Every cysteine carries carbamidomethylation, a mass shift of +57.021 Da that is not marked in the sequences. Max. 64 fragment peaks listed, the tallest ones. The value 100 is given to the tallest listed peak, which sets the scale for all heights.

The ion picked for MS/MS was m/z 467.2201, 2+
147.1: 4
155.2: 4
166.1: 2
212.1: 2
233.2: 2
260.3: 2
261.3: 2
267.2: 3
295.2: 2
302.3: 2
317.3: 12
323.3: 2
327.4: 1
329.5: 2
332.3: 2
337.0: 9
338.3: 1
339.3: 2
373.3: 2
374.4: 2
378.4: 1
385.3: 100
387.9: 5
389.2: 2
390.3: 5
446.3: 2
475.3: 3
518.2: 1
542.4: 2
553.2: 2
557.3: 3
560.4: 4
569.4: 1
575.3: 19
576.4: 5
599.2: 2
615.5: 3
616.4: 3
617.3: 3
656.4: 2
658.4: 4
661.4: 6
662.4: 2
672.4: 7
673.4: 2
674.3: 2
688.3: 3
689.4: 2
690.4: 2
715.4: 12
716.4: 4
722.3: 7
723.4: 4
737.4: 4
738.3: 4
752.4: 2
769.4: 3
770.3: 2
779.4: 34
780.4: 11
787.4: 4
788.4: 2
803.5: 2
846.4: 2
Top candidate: GPGM(ox)EEGLK, confident, 99%
Calculated mass: 932.4273 Da | Error: -1.8 ppm | Matched intensity: 36% | Bond coverage: 6 of 8 | Protein's organism: Bdellovibrio bacteriovorus | Order not shown by the fragments: G1-P2
Peaks accounted for: y1 = 147.1; b2 = 155.2; b3 = 212.1; y2 = 260.3; y3 = 317.3; y7++ = 390.3; y5-H2O = 557.3; y5 = 575.3; y5 isotope = 576.4; b6 = 617.3; y6 = 722.3; y6 isotope = 723.4; b8-H2O = 769.4; b8-H2O isotope = 770.3; y7 = 779.4; y7 isotope = 780.4; b8 = 787.4; b8 isotope = 788.4

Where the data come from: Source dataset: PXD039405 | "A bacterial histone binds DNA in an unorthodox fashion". Sample details: organism: Bdellovibrio bacteriovorus; material: cells; extract: sucrose gradient top fraction (soluble cytosolic proteins); method: LTQ Orbitrap Velos, CID, 120 min stepped gradient. Peptides were produced with trypsin as the protease. Fragmentation: CID. Fragment tolerance: 0.5 m/z.